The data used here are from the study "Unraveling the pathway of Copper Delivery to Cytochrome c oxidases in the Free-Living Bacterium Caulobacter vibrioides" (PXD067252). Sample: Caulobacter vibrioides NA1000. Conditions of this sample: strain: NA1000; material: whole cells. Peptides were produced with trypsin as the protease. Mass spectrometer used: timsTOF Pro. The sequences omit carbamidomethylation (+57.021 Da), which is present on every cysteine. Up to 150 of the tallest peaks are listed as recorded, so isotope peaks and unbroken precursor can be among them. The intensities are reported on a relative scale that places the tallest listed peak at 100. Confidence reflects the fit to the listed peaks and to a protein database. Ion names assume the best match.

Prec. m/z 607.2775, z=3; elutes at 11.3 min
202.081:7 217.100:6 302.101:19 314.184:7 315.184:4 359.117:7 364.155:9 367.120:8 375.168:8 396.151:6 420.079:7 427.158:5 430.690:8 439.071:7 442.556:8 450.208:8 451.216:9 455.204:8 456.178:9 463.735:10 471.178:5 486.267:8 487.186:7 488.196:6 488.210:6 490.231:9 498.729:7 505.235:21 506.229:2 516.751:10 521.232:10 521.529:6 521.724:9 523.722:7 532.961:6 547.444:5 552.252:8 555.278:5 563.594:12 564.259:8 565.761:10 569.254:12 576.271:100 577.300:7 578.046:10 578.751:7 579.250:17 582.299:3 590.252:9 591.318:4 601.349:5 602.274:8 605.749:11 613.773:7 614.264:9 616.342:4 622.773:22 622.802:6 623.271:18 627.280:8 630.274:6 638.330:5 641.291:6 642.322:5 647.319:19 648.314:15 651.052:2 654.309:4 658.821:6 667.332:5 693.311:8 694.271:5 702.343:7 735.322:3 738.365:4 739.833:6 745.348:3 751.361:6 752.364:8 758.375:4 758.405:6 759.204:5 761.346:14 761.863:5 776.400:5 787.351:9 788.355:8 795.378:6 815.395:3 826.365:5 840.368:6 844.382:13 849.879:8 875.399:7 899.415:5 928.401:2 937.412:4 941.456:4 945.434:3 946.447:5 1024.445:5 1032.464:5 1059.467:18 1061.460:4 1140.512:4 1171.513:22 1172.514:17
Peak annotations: 576.271 is y5; 622.773 is b13(2+); 505.235 is y4; 647.319 is y6; 302.101 is b3; 623.271 is b13(2+) M+1; 1059.467 is b11; 761.346 is y7; 844.382 is b9; 521.232 is b11-18(2+); 787.351 is b8; 614.264 is b13-17(2+); 521.724 is b11-17(2+); 788.355 is b8 M+1; 875.399 is y8; 487.186 is b5; 578.751 is b12-17(2+); 613.773 is b13-18(2+); 314.184 is int(GQK); 359.117 is b4; 488.210 is y4-17; 630.274 is y6-17; 658.821 is y13-17(2+); 751.361 is y15-17(2+); 667.332 is y13(2+); 826.365 is b9-18; 945.434 is b10; 815.395 is y16-18(2+); 928.401 is b10-17
Assignment: DGEGQKTAGTNNAANTDR [99%]
Theoretical neutral mass: 1818.8092 Da
Precursor error: +0.8 ppm
Bonds covered: 10 of 17
Source protein: TonB-dependent outer membrane channel HutA (hutA, A0A0H3CA06)
Location: 226-243
Measured neutral mass: 1818.811 Da